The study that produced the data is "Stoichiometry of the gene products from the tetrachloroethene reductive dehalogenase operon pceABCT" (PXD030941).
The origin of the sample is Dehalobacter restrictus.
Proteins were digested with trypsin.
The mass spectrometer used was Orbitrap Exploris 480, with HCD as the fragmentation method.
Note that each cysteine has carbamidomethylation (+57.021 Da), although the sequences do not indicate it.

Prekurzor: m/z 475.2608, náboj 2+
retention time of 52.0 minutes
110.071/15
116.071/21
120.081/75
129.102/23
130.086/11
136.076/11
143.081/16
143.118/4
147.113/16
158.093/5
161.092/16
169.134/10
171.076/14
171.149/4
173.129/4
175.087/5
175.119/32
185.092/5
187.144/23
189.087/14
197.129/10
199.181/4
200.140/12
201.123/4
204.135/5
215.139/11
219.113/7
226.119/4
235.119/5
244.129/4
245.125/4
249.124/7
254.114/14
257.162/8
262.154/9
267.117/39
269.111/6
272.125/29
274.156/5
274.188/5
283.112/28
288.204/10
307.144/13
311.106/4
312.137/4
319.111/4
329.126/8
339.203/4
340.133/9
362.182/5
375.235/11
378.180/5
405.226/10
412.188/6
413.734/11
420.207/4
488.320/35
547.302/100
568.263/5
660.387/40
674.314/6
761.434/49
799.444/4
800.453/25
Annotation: 175.12 (y1 +R) | 274.19 (y2 +V) | 405.23 (y3 +M) | 547.30 (y5 +AA) | 274.16 (y5^2) | 660.39 (y6 +L) | 761.43 (y7 +T) | 189.09 (b2 +ST) | 158.09 (y1-NH3) | 257.16 (y2-NH3) | 171.08 (b2-H2O) | 272.13 (b3-H2O) | 161.09 (a2)
Best hit: STTLAAMVR (0.99)
PTMs: none | Chemical formula: C39H72N12O13S | Calculated mass: 948.5063 Da | Precursor error: +0.8 ppm | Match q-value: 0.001 | Neutral mass: 948.507 Da